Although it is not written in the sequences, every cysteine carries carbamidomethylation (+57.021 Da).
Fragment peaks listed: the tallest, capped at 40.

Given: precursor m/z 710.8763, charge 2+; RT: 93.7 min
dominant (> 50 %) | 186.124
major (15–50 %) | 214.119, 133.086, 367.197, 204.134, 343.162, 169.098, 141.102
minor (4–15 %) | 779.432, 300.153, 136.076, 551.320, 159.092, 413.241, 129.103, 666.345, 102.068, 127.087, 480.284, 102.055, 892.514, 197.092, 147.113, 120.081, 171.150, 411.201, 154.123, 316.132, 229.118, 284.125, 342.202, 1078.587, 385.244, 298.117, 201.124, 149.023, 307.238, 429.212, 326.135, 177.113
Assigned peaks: 147.11 [y1], 204.13 [y2], 367.20 [y3], 480.28 [y4], 551.32 [y5], 666.35 [y6], 779.43 [y7], 892.51 [y8], 1078.59 [y9], 214.12 [b2], 343.16 [b3], 129.10 [y1-H2O], 197.09 [b2-NH3], 326.14 [b3-NH3], 186.12 [a2], 201.12 [int VE-CO], 229.12 [int VE], 298.12 [int EW-H2O], 300.15 [int LDA], 316.13 [int EW], 342.20 [int LLD], 411.20 [int EWL-H2O], 413.24 [int LLDA], 429.21 [int EWL], 102.06 [imm E], 136.08 [imm Y], 159.09 [imm W]
Proposed peptide: NVEWLLDALYGK [0.99]
Formula: C67H101N15O19 | Mass error: -1.2 ppm | Bond coverage: 10 of 11 | Source protein: Apoptosis-associated speck-like protein containing a CARD (PYCARD, Q9ULZ3) | Taxon: Homo sapiens | Residues whose order the peaks leave open: N1-V2

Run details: The analysed material came from Homo sapiens. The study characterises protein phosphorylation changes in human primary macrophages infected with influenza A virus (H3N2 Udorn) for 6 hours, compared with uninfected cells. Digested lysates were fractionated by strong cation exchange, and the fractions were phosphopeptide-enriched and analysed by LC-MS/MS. Sample details: material: primary macrophages; treatment: uninfected; time: 6 h; extract: phosphopeptide enrichment (iron affinity); method: Q Exactive positive DDA top10 HCD, 110 min gradient. Fragmentation used: HCD.